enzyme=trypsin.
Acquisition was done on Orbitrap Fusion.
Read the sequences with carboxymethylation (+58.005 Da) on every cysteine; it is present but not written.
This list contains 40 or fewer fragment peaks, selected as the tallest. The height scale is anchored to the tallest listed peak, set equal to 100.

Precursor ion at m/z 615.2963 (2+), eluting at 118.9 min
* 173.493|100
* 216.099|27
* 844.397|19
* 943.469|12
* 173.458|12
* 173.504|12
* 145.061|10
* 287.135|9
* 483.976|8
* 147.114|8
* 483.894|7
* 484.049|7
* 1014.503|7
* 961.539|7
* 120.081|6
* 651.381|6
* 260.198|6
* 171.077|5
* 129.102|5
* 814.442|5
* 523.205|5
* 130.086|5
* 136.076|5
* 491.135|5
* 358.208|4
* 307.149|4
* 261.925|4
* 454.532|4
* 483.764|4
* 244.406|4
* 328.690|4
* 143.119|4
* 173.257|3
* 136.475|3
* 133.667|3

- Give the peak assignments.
  y1 +K (147.114) | y2 +L (260.198) | y6 (844.397) | y7 +V (943.469) | y8 +A (1014.503) | b2 +SG (145.061) | b3 +A (216.099) | b4 +A (287.135) | y1-18 (129.102) | y1-17 (130.086) | immonium F (120.081)

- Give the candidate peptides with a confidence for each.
  SGAAVCEFFLK
ID confidence: 99%